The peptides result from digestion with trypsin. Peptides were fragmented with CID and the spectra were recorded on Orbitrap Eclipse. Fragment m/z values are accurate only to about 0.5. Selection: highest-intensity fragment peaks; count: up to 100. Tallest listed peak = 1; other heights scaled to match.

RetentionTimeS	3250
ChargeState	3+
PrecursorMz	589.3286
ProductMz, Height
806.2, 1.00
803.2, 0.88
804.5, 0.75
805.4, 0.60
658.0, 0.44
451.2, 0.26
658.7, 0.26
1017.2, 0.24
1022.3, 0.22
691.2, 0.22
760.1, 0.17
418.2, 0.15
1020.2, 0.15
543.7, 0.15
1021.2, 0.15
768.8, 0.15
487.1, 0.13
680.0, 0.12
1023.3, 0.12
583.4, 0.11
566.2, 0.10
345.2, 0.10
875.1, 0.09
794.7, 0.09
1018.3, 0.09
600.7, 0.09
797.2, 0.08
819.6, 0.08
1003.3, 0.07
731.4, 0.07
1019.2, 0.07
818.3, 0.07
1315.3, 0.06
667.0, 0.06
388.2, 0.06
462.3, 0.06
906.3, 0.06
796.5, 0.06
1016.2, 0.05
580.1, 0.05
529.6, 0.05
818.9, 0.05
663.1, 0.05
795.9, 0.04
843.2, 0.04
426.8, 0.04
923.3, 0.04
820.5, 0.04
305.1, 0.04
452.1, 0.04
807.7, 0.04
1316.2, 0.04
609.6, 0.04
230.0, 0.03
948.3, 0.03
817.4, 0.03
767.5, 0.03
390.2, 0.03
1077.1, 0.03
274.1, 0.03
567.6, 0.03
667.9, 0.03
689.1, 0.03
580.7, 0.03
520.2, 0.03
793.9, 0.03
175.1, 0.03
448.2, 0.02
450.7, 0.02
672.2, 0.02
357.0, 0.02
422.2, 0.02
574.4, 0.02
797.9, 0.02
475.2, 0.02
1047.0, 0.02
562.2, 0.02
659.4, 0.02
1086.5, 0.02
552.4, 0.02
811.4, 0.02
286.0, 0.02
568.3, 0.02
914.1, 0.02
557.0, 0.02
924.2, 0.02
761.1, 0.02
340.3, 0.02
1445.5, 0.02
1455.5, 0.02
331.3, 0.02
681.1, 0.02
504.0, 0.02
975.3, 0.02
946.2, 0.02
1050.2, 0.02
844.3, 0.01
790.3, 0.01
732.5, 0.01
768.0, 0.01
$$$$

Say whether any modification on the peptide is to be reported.
Yes, it bears a TMTpro tag on the N-terminus and a TMTpro tag on K9.

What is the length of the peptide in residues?
It contains 9 residues.

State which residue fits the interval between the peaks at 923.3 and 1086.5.
Subtraction gives 163.2, which matches the residue mass of tyrosine (Y) (163.1).

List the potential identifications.
(+304.21)-RVEYAYNDK(+304.21)
How sure: confident, 99%

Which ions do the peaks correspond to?
345.2 = b_3²⁺, 418.2 = b_4-NH3²⁺ or b_4-H2O²⁺, 422.2 = y_4²⁺, 426.8 = b_4²⁺, 451.2 = y_1, 452.1 = y_1 iso1, 462.3 = b_5²⁺, 543.7 = b_6²⁺, 566.2 = y_2, 583.4 = precursor-H2O³⁺, 600.7 = b_7²⁺, 658.0 = b_8²⁺, 672.2 = b_3-NH3, 680.0 = y_3, 681.1 = y_3 iso1, 843.2 = y_4, 844.3 = y_4 iso1, 923.3 = b_5, 924.2 = b_5 iso1, 1086.5 = b_6

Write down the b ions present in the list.
b3, b4, b5, b6, b7 and b8.

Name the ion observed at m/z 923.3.
m/z 923.3 is assigned as b_5, that is, the first 5 residues (RVEYA), charge 1+.